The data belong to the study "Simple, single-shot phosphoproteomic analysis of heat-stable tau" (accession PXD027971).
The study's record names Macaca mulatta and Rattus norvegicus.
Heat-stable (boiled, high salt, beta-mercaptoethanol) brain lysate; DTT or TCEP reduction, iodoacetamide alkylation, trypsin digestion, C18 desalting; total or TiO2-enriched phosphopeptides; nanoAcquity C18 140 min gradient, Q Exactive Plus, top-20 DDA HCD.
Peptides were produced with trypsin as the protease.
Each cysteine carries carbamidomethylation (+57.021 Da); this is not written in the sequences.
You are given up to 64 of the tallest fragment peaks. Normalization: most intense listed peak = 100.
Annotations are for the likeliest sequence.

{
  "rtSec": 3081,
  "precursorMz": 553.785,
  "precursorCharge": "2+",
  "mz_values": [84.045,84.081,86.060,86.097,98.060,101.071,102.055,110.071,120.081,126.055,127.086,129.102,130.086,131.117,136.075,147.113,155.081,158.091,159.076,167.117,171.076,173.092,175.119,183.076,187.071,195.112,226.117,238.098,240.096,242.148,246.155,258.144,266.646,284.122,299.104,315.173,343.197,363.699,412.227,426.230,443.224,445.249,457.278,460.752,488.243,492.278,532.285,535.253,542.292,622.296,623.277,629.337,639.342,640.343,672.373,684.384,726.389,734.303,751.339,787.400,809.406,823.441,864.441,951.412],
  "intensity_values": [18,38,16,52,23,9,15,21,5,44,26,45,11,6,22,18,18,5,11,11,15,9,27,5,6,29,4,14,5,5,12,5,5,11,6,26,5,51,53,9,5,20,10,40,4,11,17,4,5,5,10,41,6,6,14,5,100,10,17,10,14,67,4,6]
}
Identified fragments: 136.08 is Y immonium, 158.09 is y1-NH3, 159.08 is a2, 167.12 is int(PP-CO), 175.12 is y1, 187.07 is b2, 195.11 is int(PP), 284.12 is b3, 315.17 is y5++, 363.70 is y6++, 412.23 is y7++, 460.75 is y8++, 532.29 is y4, 629.34 is y5, 726.39 is y6, 823.44 is y7
Ranking:
1) DAPPPPPPYR (confidence 0.99)
PTMs: none; Chemical formula: C52H75N13O14; Bonds covered: 6 of 9; Precursor neutral mass: 1105.555 Da